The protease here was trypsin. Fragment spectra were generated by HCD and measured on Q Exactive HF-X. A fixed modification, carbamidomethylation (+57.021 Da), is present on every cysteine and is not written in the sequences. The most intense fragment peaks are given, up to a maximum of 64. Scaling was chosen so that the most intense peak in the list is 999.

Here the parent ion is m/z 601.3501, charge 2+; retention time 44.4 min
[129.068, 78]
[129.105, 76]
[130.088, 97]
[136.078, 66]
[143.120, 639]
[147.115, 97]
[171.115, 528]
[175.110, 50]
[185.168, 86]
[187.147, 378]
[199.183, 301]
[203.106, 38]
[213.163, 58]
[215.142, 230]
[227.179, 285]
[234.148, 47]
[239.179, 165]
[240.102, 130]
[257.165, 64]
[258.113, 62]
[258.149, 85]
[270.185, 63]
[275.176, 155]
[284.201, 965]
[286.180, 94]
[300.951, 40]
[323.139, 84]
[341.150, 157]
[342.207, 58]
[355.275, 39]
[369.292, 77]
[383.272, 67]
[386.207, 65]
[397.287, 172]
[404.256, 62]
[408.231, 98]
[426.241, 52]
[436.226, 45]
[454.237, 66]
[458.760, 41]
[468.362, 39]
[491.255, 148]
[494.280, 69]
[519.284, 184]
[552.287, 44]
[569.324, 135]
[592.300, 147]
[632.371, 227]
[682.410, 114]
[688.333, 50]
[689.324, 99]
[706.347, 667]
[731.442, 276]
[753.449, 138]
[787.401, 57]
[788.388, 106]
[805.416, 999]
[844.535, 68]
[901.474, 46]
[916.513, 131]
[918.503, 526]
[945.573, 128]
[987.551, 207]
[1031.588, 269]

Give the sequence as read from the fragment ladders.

The 2+ precursor ion, m/z 601.3501, has neutral mass 1200.686 Da.

y ions read from the C-terminal end; the starting point is water plus a proton (19.018):
y1 147.115: +128.097 = K
y2 275.176: +128.061 = Q
y4 491.255: +216.079 = tentatively D + T, or E + S, order unknown
y5 592.300: +101.045 = T
y6 706.347: +114.047 = N
y7 805.416: +99.069 = V
y8 918.503: +113.087 = L/I
y9 1031.588: +113.085 = L/I
Step from the last y ion to MH+: 170.10 = tentatively A + V, or G + L/I, order unknown

Here is the b series, read from the N-terminus and starting from a proton (1.007):
b2 171.115: +170.108 = tentatively A + V, or G + L/I, order unknown
b3 284.201: +113.086 = L/I
b4 397.287: +113.086 = L/I

From these steps alone: {170.108}LLVNT{216.079}QK. Any L could be I.

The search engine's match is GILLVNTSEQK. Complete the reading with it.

- GI: calculated 170.106, observed 170.108
- SE: calculated 216.075, observed 216.079
Whole peptide: calculated 1200.671 Da, measured 1200.686.

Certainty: confident
Identified fragments: y1-H2O (129.105), y1-NH3 (130.088), a2 (143.120), y1 (147.115), b2 (171.115), int(LV-CO) (185.168), int(IL-CO) (199.183), int(LV) (213.163), int(IL) (227.179), int(EQ-H2O) (240.102), y2-H2O (257.165), int(EQ) (258.113), y2-NH3 (258.149), y2 (275.176), b3 (284.201), a4 (369.292), y3-H2O (386.207), b4 (397.287), y4 (491.255), y5 (592.300), y6-H2O (688.333), y6-NH3 (689.324), y6 (706.347), y7-H2O (787.401), y7-NH3 (788.388), y7 (805.416), y8-NH3 (901.474), y8 (918.503), y9 (1031.588)